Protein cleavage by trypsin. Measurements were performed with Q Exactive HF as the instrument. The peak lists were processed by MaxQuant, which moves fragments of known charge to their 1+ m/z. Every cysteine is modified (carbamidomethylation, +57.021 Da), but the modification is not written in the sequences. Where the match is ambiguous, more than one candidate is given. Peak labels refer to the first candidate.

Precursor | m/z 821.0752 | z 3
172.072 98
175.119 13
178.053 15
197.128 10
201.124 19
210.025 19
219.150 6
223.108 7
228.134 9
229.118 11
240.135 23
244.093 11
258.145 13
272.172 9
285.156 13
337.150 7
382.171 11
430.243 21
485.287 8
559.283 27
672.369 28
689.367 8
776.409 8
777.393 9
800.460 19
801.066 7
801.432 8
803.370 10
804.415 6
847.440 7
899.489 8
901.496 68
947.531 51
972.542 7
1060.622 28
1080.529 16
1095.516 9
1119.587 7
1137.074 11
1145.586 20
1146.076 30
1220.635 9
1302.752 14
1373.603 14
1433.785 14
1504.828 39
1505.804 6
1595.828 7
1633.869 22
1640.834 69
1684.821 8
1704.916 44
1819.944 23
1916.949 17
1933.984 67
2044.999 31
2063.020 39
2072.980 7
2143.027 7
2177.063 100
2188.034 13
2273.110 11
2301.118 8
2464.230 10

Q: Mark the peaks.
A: 175.12 y1 | 272.17 y2 | 430.24 y4 | 559.28 y5 | 672.37 y6 | 800.46 y7 | 947.53 y8 | 1060.62 y9 | 1302.75 y11 | 1433.79 y12 | 1504.83 y13 | 1633.87 y14 | 1704.92 y15 | 1819.94 y16 | 1933.98 y17 | 2063.02 y18 | 2177.06 y19 | 1145.59 y20(2+) | 172.07 b1 | 285.16 b2 | 1095.52 b19(2+) | 1916.95 y17-NH3 | 2045.00 y18-H2O | 1080.53 y19-NH3(2+) | 2273.11 y20-NH3 | 1137.07 y20-NH3(2+) | 382.17 b3-NH3 | 228.13 int. IN | 244.09 int. NE

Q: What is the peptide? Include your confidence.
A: (carb)-QINENDAEAMNKIFKIEGTPR
Match confidence: very likely, 90%
Not ruled out: none found

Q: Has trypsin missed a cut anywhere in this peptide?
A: The chain stayed uncut after K12 and K15, which makes 2.

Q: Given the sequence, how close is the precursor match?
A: Error -1.2 ppm vs. calculated m/z 821.0762.